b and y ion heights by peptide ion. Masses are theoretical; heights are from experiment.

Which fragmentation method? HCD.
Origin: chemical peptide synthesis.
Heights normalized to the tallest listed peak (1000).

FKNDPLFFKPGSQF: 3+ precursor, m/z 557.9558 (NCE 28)
m/z 166.086 I 1000 y1
m/z 253.124 I 80 b4²⁺
m/z 276.171 I 250 b2
m/z 294.145 I 50 y2
m/z 301.650 I 370 b5²⁺
m/z 358.192 I 280 b6²⁺
m/z 381.177 I 10 y3
m/z 390.214 I 50 b3
m/z 405.711 I 40 y7²⁺
m/z 431.727 I 200 b7²⁺
m/z 438.198 I 20 y4
m/z 479.245 I 170 y8²⁺
m/z 505.241 I 540 b4
m/z 535.251 I 900 y5
m/z 569.308 I 30 b9²⁺
m/z 584.313 I 50 y10²⁺
m/z 602.293 I 470 b5
m/z 663.346 I 410 y6
m/z 689.861 I 190 b12²⁺
m/z 715.377 I 860 b6
m/z 753.891 I 340 b13²⁺
m/z 762.896 I 30 y13²⁺
m/z 810.414 I 750 y7
m/z 862.446 I 250 b7
m/z 957.483 I 680 y8
m/z 1009.514 I 140 b8
m/z 1070.567 I 20 y9
m/z 1137.609 I 20 b9

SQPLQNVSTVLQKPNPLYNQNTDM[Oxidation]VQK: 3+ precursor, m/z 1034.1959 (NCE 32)
m/z 147.113 I 100 y1
m/z 216.098 I 1000 b2
m/z 275.171 I 160 y2
m/z 313.151 I 150 b3
m/z 374.240 I 100 y3
m/z 426.235 I 100 b4
m/z 521.275 I 190 y4
m/z 554.293 I 70 b5
m/z 628.782 I 10 y10²⁺
m/z 636.302 I 80 y5
m/z 668.336 I 50 b6
m/z 733.851 I 100 y12²⁺
m/z 737.350 I 110 y6
m/z 767.405 I 80 b7
m/z 851.393 I 130 y7
m/z 903.446 I 130 y15²⁺
m/z 979.451 I 70 y8
m/z 1024.017 I 100 y17²⁺
m/z 1073.552 I 50 y18²⁺
m/z 1093.494 I 230 y9
m/z 1124.076 I 50 y19²⁺
m/z 1125.598 I 30 b20²⁺
m/z 1167.592 I 180 y20²⁺
m/z 1217.126 I 60 y21²⁺
m/z 1256.558 I 180 y10
m/z 1274.147 I 70 y22²⁺
m/z 1338.177 I 20 y23²⁺
m/z 1369.642 I 20 y11
m/z 1394.719 I 30 y24²⁺
m/z 1443.245 I 50 y25²⁺
m/z 1466.694 I 170 y12
m/z 1580.737 I 30 y13
m/z 1677.790 I 260 y14
m/z 1805.885 I 40 y15

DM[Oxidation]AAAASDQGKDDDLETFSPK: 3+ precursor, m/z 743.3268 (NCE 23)
m/z 147.113 I 10 y1
m/z 244.166 I 60 y2
m/z 263.070 I 430 b2
m/z 331.198 I 40 y3
m/z 334.107 I 300 b3
m/z 405.144 I 170 b4
m/z 476.181 I 90 b5
m/z 478.266 I 10 y4
m/z 547.218 I 40 b6
m/z 579.314 I 40 y5
m/z 676.322 I 20 y12²⁺
m/z 704.270 I 10 b14²⁺
m/z 740.352 I 70 y13²⁺
m/z 797.865 I 50 y14²⁺
m/z 821.440 I 30 y7
m/z 841.381 I 200 y15²⁺
m/z 876.900 I 410 y16²⁺
m/z 912.418 I 650 y17²⁺
m/z 936.467 I 20 y8
m/z 947.937 I 580 y18²⁺
m/z 983.455 I 1000 y19²⁺
m/z 1062.452 I 20 b11
m/z 1166.521 I 40 y10
m/z 1351.638 I 10 y12

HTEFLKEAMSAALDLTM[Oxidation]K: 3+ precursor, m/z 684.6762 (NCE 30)
m/z 147.113 I 342 y1
m/z 239.114 I 658 b2
m/z 294.148 I 316 y2
m/z 368.156 I 105 b3
m/z 395.196 I 290 y3
m/z 443.227 I 263 b7²⁺
m/z 478.745 I 368 b8²⁺
m/z 508.280 I 447 y4
m/z 515.225 I 290 b4
m/z 544.266 I 342 b9²⁺
m/z 587.782 I 105 b10²⁺
m/z 623.307 I 553 y5
m/z 628.309 I 895 b5
m/z 658.819 I 105 b12²⁺
m/z 712.860 I 105 y13²⁺
m/z 715.361 I 132 b13²⁺
m/z 736.391 I 500 y6
m/z 772.874 I 395 b14²⁺
m/z 807.428 I 763 y7
m/z 829.416 I 79 b15²⁺
m/z 878.465 I 579 y8
m/z 907.457 I 237 y16²⁺
m/z 956.484 I 105 b8
m/z 957.981 I 211 y17²⁺
m/z 965.497 I 1000 y9
m/z 1096.538 I 421 y10
m/z 1167.575 I 132 y11

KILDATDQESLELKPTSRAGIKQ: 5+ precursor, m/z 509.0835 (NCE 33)
m/z 147.076 I 317 y1
m/z 242.186 I 463 b2
m/z 275.171 I 171 y2
m/z 319.854 I 73 y9³⁺
m/z 321.695 I 73 b6²⁺
m/z 355.270 I 317 b3
m/z 380.227 I 49 y7²⁺
m/z 400.247 I 98 y11³⁺
m/z 443.261 I 171 y12³⁺
m/z 470.297 I 830 b4
m/z 479.277 I 1000 y9²⁺
m/z 480.956 I 195 y13³⁺
m/z 509.967 I 463 y14³⁺
m/z 541.334 I 830 b5
m/z 543.325 I 439 y10²⁺
m/z 552.981 I 244 y15³⁺
m/z 599.867 I 244 y11²⁺
m/z 634.009 I 98 y17³⁺
m/z 642.382 I 268 b6
m/z 664.388 I 317 y12²⁺
m/z 720.930 I 171 y13²⁺
m/z 756.413 I 146 b21³⁺
m/z 757.409 I 195 b7
m/z 759.447 I 49 y7
m/z 764.446 I 220 y14²⁺
m/z 828.968 I 195 y15²⁺
m/z 860.495 I 98 y8
m/z 885.468 I 98 b8
m/z 957.548 I 878 y9
m/z 1085.643 I 49 y10

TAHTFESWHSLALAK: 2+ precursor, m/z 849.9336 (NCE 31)
m/z 147.113 I 220 y1
m/z 173.092 I 40 b2
m/z 218.150 I 400 y2
m/z 310.151 I 1000 b3
m/z 331.234 I 290 y3
m/z 402.271 I 290 y4
m/z 411.199 I 400 b4
m/z 515.355 I 130 y5
m/z 549.244 I 180 b9²⁺
m/z 558.267 I 110 b5
m/z 592.760 I 400 b10²⁺
m/z 602.387 I 320 y6
m/z 644.838 I 20 y11²⁺
m/z 649.302 I 240 b11²⁺
m/z 684.820 I 640 b12²⁺
m/z 687.310 I 200 b6
m/z 695.362 I 50 y12²⁺
m/z 739.446 I 250 y7
m/z 741.362 I 100 b13²⁺
m/z 763.891 I 420 y13²⁺
m/z 774.342 I 120 b7
m/z 776.881 I 60 b14²⁺
m/z 799.410 I 50 y14²⁺
m/z 960.421 I 100 b8
m/z 1012.557 I 230 y9
m/z 1097.480 I 80 b9
m/z 1141.600 I 200 y10
m/z 1184.512 I 50 b10
m/z 1288.668 I 370 y11
m/z 1297.596 I 50 b11
m/z 1368.633 I 110 b12
m/z 1389.716 I 380 y12
m/z 1481.717 I 30 b13
m/z 1526.775 I 20 y13
m/z 1552.754 I 20 b14

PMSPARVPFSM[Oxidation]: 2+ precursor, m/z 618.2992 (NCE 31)
m/z 166.053 I 1000 y1
m/z 229.101 I 590 b2
m/z 253.085 I 490 y2
m/z 316.133 I 540 b3
m/z 400.154 I 30 y3
m/z 460.737 I 110 y8²⁺
m/z 492.260 I 40 b9²⁺
m/z 497.206 I 250 y4
m/z 504.253 I 100 y9²⁺
m/z 596.275 I 30 y5
m/z 640.324 I 100 b6
m/z 739.392 I 200 b7
m/z 752.376 I 50 y6
m/z 836.445 I 30 b8
m/z 920.466 I 710 y8
m/z 983.513 I 210 b9
m/z 1007.498 I 990 y9
m/z 1138.538 I 240 y10

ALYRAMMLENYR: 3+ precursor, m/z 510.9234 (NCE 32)
m/z 175.119 I 90 y1
m/z 185.128 I 60 b2
m/z 338.182 I 50 y2
m/z 347.680 I 20 y5²⁺
m/z 353.689 I 10 b6²⁺
m/z 452.225 I 240 y3
m/z 504.293 I 30 b4
m/z 575.330 I 60 b5
m/z 581.268 I 460 y4
m/z 592.289 I 40 y9²⁺
m/z 673.821 I 1000 y10²⁺
m/z 694.352 I 320 y5
m/z 706.370 I 270 b6
m/z 730.363 I 160 y11²⁺
m/z 825.392 I 110 y6
m/z 837.411 I 240 b7
m/z 950.495 I 30 b8
m/z 956.433 I 10 y7
m/z 1027.470 I 30 y8

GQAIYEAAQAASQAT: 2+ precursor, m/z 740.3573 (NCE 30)
m/z 120.066 I 130 y1
m/z 186.087 I 460 b2
m/z 191.103 I 160 y2
m/z 257.124 I 1000 b3
m/z 319.161 I 60 y3
m/z 370.208 I 230 b4
m/z 406.193 I 90 y4
m/z 477.230 I 70 y5
m/z 533.272 I 70 b5
m/z 548.267 I 100 y6
m/z 662.314 I 60 b6
m/z 676.326 I 70 y7
m/z 733.352 I 80 b7
m/z 747.363 I 70 y8
m/z 804.389 I 90 b8
m/z 818.400 I 60 y9
m/z 932.447 I 70 b9
m/z 1003.484 I 100 b10
m/z 1074.521 I 50 b11
m/z 1110.506 I 10 y11
m/z 1161.553 I 10 b12

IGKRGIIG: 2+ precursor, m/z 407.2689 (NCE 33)
m/z 171.113 I 50 b2
m/z 189.123 I 170 y2
m/z 256.669 I 10 b5²⁺
m/z 299.208 I 580 b3
m/z 313.211 I 120 b6²⁺
m/z 322.216 I 30 y6²⁺
m/z 350.727 I 150 y7²⁺
m/z 369.753 I 110 b7²⁺
m/z 455.309 I 40 b4
m/z 512.330 I 290 b5
m/z 515.330 I 50 y5
m/z 625.414 I 760 b6
m/z 643.425 I 140 y6
m/z 700.446 I 1000 y7

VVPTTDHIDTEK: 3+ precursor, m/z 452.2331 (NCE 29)
m/z 147.113 I 130 y1
m/z 199.144 I 270 b2
m/z 276.155 I 40 y2
m/z 371.690 I 50 y6²⁺
m/z 377.203 I 120 y3
m/z 429.204 I 40 y7²⁺
m/z 479.727 I 100 y8²⁺
m/z 492.230 I 110 y4
m/z 530.251 I 320 y9²⁺
m/z 578.778 I 1000 y10²⁺
m/z 605.314 I 100 y5
m/z 742.373 I 110 y6
m/z 857.400 I 60 y7
m/z 958.448 I 220 y8
m/z 1059.495 I 140 y9